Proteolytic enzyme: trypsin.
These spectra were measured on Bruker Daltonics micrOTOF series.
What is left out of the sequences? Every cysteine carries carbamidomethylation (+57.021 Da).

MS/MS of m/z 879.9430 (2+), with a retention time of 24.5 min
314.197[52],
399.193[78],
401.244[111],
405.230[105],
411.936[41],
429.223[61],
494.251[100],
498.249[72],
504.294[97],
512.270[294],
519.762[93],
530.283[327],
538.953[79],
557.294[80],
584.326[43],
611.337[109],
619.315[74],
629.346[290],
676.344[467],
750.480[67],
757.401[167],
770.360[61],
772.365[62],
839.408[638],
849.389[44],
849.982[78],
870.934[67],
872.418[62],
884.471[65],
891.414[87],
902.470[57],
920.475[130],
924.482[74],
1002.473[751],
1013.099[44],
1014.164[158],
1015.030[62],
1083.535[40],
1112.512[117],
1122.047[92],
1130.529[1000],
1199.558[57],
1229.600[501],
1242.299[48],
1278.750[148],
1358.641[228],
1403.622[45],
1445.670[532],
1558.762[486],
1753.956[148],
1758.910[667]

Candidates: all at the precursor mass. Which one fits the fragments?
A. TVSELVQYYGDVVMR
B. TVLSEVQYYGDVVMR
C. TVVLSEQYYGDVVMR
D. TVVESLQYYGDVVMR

The answer is B, TVLSEVQYYGDVVMR. Matched fragment ions of the b and y series: 14 for A, 17 for B, 12 for C and 12 for D.

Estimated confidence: near certain, 99%
Ions assigned: 401.244 (b4); 405.230 (y3); 504.294 (y4); 512.270 (b5-H2O); 530.283 (b5); 611.337 (b6-H2O); 619.315 (y5); 629.346 (b6); 676.344 (y6); 757.401 (b7); 839.408 (y7); 870.934 (precursor-H2O++); 902.470 (b8-H2O); 920.475 (b8); 1002.473 (y8); 1083.535 (b9); 1112.512 (y9-H2O); 1130.529 (y9); 1229.600 (y10); 1358.641 (y11); 1445.670 (y12); 1558.762 (y13)